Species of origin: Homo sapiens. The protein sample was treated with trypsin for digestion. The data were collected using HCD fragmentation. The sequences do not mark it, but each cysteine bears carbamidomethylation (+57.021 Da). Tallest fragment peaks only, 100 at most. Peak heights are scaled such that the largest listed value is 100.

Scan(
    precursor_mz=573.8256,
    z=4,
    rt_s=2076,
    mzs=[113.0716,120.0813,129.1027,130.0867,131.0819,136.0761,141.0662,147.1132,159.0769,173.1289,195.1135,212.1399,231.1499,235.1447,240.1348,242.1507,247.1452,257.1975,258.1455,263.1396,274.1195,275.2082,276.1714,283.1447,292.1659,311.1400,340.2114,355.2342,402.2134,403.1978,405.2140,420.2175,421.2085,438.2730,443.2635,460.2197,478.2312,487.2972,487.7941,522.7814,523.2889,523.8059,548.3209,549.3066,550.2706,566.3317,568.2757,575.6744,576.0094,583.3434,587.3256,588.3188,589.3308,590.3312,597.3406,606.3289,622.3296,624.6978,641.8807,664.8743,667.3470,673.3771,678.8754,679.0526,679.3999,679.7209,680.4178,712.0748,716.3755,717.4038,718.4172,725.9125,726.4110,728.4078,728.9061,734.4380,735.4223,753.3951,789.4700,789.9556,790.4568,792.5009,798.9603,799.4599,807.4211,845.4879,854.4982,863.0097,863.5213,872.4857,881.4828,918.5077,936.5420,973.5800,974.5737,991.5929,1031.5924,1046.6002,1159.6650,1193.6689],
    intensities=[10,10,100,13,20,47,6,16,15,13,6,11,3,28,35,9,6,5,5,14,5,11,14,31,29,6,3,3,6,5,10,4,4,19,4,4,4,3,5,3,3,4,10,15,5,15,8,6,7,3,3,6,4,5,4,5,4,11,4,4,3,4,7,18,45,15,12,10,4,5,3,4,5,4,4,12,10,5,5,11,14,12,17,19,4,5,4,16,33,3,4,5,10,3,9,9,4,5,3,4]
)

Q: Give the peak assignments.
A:
147.11  y1
275.21  y2
438.27  y3
566.33  y4
340.21  y5^2
792.50  y6
991.59  y8
641.88  y10^2
734.44  y12^2
798.96  y13^2
863.01  y14^2
575.67  y14^3
936.54  y15^2
624.70  y15^3
679.05  y16^3
712.07  y17^3
159.08  b2
258.15  b3
421.21  b4
568.28  b5
129.10  y1-H2O
130.09  y1-NH3
257.20  y2-H2O
548.32  y4-H2O
549.31  y4-NH3
974.57  y8-NH3
789.96  y13-H2O^2
854.50  y14-NH3^2
141.07  b2-H2O
240.13  b3-H2O
403.20  b4-H2O
550.27  b5-H2O
131.08  a2
235.14  internal VY-CO
242.15  internal LQ
263.14  internal VY
276.17  internal FK
283.14  internal YF-CO
292.17  internal KY
311.14  internal YF
355.23  internal LLQ
405.21  internal FKE
443.26  internal KEGK
478.23  internal EGKY
120.08  imm. F
136.08  imm. Y
576.01  y14^3 M+1
790.46  y13-H2O^2 M+1
799.46  y13^2 M+1

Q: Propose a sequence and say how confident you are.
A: GTVYFKEGKYKQALLQYKK
Est. probability: 0.99

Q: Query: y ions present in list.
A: y1, y2, y3, y4, y5, y6, y8, y10, y12, y13, y14, y15, y16 and y17.